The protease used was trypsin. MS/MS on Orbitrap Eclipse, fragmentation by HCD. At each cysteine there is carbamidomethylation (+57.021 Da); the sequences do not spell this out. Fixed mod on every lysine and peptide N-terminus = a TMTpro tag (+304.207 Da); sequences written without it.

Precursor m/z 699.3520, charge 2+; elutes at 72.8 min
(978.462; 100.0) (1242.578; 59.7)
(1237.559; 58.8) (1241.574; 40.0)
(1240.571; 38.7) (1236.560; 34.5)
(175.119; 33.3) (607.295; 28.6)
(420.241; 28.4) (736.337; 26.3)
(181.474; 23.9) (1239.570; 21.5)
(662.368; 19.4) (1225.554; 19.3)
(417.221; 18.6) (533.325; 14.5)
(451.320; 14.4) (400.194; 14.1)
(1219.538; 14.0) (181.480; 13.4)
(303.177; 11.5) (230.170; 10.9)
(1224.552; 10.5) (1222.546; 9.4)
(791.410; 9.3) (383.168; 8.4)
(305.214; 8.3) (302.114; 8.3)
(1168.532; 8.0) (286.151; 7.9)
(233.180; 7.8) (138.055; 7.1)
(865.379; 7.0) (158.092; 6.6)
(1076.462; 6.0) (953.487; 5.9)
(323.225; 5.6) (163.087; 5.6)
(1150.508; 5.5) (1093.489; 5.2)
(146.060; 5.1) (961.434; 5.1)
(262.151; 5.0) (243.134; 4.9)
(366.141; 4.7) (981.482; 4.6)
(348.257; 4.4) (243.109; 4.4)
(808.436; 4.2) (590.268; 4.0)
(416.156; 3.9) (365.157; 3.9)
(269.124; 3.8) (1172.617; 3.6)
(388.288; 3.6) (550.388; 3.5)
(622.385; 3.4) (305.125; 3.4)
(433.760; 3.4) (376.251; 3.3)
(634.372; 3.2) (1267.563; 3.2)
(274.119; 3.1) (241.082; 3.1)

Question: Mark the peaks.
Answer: 175.119 (y(1)), 303.177 (y(2)), 417.221 (y(3)), 607.295 (y(4)), 736.337 (y(5)), 865.379 (y(6)), 978.462 (y(7)), 420.241 (b(1)), 533.325 (b(2)), 662.368 (b(3)), 791.410 (b(4)), 981.482 (b(5)), 158.092 (y(1)-NH3), 286.151 (y(2)-NH3), 400.194 (y(3)-NH3), 590.268 (y(4)-NH3), 961.434 (y(7)-NH3), 634.372 (a(3)), 953.487 (a(5)), 305.214 (tag ion)

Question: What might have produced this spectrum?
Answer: DLEEW(kyn)NQR
Probability: 90%

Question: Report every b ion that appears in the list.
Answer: b1, b2, b3, b4 and b5.

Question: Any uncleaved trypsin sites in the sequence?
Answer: No missed cleavages.